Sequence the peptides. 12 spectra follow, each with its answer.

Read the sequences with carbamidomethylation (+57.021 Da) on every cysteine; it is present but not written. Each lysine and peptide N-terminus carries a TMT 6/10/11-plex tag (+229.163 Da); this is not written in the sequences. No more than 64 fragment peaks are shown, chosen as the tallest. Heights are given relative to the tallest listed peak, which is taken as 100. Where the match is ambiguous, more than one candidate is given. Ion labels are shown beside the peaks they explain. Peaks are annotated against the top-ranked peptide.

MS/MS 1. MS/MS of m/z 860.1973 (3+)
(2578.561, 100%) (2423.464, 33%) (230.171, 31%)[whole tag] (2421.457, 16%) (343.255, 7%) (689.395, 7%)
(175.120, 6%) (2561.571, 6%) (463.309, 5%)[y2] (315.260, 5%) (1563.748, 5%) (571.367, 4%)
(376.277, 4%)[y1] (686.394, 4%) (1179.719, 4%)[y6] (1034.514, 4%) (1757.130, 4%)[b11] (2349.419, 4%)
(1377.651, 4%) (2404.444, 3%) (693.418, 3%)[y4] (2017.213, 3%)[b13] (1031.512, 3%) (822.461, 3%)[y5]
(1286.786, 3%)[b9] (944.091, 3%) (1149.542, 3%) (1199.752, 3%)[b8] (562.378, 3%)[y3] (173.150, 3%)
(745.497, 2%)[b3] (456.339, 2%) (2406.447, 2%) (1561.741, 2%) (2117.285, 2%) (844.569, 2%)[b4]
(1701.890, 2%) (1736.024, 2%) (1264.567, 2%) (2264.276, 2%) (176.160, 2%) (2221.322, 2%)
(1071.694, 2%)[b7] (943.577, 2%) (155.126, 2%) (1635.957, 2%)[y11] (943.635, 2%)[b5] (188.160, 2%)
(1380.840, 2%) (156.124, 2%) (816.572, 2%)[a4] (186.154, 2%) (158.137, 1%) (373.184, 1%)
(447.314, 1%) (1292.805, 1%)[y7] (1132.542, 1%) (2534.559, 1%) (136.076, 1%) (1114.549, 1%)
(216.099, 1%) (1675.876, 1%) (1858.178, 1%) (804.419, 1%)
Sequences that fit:
1. GTKVVGAQSLKEMVSK	0.90

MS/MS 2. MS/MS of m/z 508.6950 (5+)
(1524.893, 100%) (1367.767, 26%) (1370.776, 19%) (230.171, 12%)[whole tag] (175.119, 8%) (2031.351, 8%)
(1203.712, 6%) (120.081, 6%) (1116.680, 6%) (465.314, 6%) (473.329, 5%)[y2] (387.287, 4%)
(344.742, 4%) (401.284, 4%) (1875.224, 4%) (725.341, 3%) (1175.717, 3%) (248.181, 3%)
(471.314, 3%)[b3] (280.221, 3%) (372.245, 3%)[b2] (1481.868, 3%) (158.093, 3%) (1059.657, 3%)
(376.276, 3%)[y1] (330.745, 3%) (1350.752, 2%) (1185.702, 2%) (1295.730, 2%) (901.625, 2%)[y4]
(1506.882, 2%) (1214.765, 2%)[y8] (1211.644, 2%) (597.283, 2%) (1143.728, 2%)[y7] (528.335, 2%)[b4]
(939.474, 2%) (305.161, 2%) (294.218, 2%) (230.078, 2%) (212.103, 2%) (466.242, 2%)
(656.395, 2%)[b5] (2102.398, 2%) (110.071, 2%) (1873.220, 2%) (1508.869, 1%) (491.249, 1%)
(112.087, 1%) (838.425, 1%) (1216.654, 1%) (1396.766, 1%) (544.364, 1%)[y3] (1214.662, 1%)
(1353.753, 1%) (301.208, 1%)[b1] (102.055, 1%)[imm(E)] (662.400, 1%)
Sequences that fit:
1. AAVGQESPGGLEAGNAKAPK	0.90

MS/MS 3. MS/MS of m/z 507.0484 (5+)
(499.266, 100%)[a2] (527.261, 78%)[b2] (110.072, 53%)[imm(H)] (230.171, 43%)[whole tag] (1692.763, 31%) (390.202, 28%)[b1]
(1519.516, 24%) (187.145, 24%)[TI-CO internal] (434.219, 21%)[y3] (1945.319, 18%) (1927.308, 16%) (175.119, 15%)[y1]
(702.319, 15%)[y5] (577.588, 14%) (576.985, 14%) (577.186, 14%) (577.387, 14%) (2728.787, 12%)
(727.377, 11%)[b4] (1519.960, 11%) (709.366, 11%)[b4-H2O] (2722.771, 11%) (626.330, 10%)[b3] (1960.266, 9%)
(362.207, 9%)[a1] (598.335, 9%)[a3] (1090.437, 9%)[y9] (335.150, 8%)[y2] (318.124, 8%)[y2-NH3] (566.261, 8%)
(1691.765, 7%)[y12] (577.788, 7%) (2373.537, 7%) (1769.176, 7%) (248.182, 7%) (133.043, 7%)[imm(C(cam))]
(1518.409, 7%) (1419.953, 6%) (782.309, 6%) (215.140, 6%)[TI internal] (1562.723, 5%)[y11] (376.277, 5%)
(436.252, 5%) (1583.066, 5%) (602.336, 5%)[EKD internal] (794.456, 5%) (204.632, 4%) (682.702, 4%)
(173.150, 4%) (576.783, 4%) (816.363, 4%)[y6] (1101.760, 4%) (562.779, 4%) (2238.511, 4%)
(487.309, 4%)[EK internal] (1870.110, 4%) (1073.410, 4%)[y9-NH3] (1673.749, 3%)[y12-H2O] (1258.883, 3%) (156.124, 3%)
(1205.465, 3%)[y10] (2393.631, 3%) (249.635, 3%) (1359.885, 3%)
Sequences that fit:
1. CHVTIEKDGGCNHMVCR	0.99

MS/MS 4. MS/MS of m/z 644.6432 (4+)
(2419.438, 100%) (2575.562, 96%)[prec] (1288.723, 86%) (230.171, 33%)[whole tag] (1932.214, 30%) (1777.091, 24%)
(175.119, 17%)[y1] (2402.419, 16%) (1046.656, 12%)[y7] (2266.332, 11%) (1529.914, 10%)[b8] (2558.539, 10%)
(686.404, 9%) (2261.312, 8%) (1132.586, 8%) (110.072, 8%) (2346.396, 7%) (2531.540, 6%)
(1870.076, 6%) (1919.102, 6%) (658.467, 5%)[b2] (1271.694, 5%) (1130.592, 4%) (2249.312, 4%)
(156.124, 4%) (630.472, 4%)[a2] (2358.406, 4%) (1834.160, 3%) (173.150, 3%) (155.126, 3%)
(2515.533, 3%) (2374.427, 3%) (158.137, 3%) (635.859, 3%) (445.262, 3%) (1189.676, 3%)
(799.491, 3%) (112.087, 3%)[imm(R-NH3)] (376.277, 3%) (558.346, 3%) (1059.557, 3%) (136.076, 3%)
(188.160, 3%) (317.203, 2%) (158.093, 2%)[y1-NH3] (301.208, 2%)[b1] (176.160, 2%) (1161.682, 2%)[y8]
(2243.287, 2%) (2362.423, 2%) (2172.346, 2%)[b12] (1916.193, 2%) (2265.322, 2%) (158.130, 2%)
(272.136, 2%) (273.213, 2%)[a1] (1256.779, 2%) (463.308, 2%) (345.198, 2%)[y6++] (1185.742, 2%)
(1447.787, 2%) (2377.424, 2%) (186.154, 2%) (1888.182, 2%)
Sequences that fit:
1. AKPACKADKTLATQR	0.90

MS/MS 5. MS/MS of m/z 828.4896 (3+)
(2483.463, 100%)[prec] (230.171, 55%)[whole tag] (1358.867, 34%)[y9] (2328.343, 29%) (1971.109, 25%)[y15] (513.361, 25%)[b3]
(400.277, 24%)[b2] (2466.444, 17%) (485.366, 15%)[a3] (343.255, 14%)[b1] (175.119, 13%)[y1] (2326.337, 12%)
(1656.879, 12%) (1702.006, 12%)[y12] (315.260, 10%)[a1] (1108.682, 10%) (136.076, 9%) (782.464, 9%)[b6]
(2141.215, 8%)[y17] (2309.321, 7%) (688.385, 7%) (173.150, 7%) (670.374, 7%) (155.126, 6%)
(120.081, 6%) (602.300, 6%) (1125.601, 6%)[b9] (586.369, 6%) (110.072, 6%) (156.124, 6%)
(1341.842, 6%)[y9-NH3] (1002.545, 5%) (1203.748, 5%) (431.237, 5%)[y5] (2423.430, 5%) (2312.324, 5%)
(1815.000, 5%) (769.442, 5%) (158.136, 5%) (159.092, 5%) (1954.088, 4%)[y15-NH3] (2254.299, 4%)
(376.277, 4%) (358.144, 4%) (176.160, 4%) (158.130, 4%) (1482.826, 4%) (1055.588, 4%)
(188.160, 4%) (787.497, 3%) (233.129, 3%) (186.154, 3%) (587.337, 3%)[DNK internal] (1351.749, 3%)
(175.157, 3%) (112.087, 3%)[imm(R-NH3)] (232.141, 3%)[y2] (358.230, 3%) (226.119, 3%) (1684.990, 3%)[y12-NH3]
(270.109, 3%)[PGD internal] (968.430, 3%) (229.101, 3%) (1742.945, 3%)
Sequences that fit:
1. LGLPGDEVDNKVKGAAGR	0.90

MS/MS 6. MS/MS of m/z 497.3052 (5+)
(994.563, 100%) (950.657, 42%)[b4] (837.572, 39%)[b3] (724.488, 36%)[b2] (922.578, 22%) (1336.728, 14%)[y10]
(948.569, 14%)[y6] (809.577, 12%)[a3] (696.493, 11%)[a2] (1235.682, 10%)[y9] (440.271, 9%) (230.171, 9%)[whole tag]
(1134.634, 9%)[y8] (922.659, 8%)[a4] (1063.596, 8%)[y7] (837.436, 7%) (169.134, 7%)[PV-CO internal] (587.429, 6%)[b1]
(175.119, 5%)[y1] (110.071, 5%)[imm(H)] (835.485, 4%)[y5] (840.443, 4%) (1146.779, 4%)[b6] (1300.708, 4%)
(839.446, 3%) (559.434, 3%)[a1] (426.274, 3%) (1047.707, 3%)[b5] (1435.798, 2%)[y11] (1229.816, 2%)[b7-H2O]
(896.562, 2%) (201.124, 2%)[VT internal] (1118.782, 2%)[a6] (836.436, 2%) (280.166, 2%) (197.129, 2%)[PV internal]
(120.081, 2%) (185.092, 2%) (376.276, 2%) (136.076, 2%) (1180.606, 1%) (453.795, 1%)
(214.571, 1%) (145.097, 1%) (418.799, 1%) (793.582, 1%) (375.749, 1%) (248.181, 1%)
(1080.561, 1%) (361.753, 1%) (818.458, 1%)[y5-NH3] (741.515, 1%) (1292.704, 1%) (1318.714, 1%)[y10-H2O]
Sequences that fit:
1. KHLLPVTTADLSSKER	0.99

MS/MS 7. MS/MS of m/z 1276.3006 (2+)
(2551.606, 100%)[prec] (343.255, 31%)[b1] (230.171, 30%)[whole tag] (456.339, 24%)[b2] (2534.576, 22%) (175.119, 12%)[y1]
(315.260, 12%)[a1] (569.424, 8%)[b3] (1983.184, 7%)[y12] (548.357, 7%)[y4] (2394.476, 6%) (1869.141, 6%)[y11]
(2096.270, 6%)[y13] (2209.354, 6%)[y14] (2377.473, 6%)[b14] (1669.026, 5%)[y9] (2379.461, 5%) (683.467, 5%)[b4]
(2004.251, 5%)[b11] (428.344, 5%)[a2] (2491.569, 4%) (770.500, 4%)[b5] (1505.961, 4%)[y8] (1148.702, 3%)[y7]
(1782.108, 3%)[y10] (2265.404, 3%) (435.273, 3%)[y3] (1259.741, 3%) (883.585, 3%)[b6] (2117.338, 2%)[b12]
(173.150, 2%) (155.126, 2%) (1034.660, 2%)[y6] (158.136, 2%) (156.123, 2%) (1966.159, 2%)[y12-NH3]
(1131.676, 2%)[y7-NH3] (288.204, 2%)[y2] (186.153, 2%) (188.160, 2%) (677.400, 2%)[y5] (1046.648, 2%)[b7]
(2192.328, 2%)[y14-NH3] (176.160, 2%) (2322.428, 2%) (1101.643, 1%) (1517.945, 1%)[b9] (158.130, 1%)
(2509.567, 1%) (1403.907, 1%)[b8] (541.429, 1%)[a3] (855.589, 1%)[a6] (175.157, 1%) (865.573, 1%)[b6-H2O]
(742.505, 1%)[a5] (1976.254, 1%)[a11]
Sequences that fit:
1. LIINSLYKNKEIFLR	0.99

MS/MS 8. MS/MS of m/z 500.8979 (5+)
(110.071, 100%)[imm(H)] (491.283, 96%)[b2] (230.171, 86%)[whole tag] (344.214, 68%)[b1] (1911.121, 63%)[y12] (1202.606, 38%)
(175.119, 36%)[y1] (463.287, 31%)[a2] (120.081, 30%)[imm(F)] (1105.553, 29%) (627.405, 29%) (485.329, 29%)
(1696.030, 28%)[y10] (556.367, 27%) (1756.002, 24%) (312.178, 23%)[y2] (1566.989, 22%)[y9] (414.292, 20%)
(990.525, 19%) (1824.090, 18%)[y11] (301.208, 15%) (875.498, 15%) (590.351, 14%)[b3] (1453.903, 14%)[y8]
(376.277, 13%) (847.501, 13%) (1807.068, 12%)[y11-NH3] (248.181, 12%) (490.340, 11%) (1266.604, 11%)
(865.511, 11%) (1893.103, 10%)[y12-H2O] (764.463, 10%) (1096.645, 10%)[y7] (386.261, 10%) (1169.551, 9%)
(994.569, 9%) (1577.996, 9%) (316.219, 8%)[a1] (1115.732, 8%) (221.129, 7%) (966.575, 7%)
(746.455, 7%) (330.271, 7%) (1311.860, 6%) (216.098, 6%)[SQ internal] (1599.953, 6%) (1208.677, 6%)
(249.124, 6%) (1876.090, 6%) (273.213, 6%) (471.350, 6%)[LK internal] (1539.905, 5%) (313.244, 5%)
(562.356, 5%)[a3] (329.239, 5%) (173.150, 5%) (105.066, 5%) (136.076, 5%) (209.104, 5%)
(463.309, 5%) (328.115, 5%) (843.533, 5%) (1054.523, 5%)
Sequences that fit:
1. NFVSQELKGLKQEHR	0.99

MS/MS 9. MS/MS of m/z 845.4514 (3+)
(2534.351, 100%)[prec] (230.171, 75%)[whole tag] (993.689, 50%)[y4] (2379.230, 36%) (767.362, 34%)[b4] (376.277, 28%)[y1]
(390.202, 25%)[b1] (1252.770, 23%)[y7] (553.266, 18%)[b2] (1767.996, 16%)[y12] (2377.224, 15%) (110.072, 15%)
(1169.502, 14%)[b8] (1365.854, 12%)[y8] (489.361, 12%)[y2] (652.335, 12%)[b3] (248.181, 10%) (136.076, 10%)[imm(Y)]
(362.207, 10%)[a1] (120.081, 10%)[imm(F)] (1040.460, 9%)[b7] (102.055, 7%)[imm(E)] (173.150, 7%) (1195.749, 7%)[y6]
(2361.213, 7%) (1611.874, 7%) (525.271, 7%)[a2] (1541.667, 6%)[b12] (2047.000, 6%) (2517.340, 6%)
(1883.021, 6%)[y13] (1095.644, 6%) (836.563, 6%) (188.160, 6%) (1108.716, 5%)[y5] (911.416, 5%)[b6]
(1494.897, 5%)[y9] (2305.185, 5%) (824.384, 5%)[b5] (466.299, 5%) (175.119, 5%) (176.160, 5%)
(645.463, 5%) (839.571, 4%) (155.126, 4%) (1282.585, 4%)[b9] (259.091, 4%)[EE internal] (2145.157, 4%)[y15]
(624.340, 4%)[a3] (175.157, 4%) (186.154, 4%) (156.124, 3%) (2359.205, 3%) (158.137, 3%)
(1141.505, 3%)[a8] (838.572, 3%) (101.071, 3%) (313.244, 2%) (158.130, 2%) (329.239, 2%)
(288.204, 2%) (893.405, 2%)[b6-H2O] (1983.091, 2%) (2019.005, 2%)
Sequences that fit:
1. CYVDGSEEIGSDFKIK	0.99

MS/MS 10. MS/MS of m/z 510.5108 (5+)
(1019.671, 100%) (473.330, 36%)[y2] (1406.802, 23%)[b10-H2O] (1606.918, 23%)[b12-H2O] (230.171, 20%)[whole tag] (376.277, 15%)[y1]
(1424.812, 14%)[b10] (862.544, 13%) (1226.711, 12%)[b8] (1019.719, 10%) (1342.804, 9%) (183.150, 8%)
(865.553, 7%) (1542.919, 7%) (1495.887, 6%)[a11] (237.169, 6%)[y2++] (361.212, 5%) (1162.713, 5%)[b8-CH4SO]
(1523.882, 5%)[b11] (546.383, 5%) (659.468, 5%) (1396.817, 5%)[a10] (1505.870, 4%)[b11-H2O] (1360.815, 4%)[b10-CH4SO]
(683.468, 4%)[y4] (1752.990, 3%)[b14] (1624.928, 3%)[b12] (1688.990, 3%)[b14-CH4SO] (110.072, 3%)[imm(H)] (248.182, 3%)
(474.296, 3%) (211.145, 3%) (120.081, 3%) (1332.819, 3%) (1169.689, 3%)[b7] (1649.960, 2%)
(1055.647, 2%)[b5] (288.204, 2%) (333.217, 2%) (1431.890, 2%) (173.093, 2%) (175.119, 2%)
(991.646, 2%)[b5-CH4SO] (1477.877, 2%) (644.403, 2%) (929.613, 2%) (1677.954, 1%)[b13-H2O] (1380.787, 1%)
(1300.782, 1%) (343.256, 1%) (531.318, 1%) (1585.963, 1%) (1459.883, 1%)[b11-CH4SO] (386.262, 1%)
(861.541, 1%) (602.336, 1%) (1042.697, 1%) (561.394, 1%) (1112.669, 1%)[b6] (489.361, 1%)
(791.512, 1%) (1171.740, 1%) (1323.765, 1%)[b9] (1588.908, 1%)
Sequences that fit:
1. ALKM[+15.9949]HGGGPTVTAGLPLPK	0.99

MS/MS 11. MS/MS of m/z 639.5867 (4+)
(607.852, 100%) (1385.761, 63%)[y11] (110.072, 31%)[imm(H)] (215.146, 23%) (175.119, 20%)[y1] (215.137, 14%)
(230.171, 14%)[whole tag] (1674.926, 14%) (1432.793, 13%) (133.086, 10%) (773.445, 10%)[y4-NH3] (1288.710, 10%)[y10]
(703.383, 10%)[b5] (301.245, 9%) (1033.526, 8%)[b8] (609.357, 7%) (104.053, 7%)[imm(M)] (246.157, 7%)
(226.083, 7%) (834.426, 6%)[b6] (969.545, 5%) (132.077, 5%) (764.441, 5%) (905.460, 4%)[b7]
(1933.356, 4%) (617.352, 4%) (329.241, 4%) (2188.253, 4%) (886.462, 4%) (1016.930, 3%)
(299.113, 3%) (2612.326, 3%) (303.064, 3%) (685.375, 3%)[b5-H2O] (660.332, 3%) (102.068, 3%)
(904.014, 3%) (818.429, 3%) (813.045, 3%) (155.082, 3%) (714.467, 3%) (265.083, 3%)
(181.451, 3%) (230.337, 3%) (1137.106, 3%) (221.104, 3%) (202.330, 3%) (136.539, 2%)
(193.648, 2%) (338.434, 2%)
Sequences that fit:
1. SEGLSMAQHPGLSSGPEKER	0.90

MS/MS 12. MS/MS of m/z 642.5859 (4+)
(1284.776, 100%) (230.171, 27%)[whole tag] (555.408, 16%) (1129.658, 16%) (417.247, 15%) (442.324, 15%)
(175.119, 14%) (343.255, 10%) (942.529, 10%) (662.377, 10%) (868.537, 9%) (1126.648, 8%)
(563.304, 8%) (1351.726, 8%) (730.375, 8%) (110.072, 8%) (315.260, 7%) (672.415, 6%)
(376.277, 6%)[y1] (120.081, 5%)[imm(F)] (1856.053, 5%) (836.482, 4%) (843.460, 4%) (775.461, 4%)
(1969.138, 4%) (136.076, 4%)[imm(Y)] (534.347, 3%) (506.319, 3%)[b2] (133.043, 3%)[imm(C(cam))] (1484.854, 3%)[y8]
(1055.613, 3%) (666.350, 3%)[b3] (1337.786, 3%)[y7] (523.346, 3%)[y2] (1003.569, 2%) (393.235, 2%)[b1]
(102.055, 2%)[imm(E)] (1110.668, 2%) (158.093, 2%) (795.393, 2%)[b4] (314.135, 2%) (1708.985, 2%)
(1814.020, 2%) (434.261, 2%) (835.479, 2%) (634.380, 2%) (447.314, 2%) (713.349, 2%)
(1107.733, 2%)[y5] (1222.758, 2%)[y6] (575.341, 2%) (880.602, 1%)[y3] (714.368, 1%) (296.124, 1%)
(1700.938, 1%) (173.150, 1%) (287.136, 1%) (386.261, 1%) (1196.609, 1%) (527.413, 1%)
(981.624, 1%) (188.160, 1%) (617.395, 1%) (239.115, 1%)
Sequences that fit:
1. YLCECQFDDNLKFK	0.90

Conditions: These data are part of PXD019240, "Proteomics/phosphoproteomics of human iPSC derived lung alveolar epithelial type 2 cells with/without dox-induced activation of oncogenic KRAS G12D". Source species: Homo sapiens. The digest was prepared with trypsin. Tandem mass spectra were obtained on Q Exactive HF-X. Multiply charged fragments may be listed at their singly charged m/z, since the data were charge-deconvoluted.